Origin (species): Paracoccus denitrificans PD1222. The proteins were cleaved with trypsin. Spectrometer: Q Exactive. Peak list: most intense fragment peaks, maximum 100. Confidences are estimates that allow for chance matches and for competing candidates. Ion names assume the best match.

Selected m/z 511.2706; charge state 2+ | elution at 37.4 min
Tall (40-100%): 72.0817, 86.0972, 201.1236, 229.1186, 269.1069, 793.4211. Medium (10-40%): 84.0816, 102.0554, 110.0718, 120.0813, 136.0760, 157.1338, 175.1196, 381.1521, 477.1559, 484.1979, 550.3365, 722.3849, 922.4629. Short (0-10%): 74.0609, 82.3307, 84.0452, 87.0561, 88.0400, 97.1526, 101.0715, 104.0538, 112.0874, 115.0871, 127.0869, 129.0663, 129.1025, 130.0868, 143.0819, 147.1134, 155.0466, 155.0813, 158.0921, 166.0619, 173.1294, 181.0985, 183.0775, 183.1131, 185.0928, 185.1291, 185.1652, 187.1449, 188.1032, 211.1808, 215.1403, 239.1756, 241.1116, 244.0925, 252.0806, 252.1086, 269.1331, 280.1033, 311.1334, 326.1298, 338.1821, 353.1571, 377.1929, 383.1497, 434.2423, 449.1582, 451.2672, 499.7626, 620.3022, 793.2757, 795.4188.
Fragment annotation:
y1: 175.1196
y2: 338.1821
y3: 451.2672
y4: 550.3365
y6: 722.3849
y7: 793.4211
y8: 922.4629
b2: 229.1186
y1-NH3: 158.0921
y3-NH3: 434.2423
a2: 201.1236
int AG-CO: 101.0715
int AG: 129.0663
int AGD: 244.0925
V immonium: 72.0817
E-H2O immonium: 84.0452
L/I immonium: 86.0972
D immonium: 88.0400
E immonium: 102.0554
R-NH3 immonium: 112.0874
Y immonium: 136.0760
Best match: VEAGDVLYR
Confidence: 99%
Modified residues: none | Molecular formula: C45H72N12O15 | Monoisotopic mass: 1020.5240 Da | Precursor error: +2.6 ppm | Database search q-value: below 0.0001 | From protein: Efflux transporter, RND family, MFP subunit (Pden_2941, A1B681) | Taxon: Paracoccus denitrificans | Neutral mass: 1020.527 Da | Order taken from the database: G4-D5